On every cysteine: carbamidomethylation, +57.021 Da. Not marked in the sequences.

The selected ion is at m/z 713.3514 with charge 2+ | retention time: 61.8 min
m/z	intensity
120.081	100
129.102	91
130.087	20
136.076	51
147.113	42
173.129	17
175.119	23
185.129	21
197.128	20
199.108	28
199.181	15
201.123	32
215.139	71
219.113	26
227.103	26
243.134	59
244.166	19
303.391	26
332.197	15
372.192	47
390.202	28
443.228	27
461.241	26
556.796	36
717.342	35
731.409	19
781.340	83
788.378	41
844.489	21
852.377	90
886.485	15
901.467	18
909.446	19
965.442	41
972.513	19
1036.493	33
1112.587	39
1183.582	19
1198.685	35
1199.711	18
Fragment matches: 147.113 -> y1 +K, 781.340 -> y7, 852.377 -> y8 +A, 1036.493 -> y10 +AL, 243.134 -> b2 +EL, 390.202 -> b3 +F, 461.241 -> b4 +A, 129.102 -> y1-H2O, 130.087 -> y1-NH3, 717.342 -> y7-CH4SO, 788.378 -> y8-CH4SO, 901.467 -> y9-CH4SO, 372.192 -> b3-H2O, 443.228 -> b4-H2O, 215.139 -> a2, 185.129 -> int AL, 219.113 -> int FA, 332.197 -> int LFA, 120.081 -> F immonium
Shortlist:
* ELFALAGSM(+15.99)EDVK (0.99)
Bond coverage: 6 of 12
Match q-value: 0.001
Species: Stylophora pistillata

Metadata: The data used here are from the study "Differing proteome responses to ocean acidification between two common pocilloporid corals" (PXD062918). Species sampled: Stylophora pistillata. The proteins had been digested by trypsin. Fragmentation was done with HCD.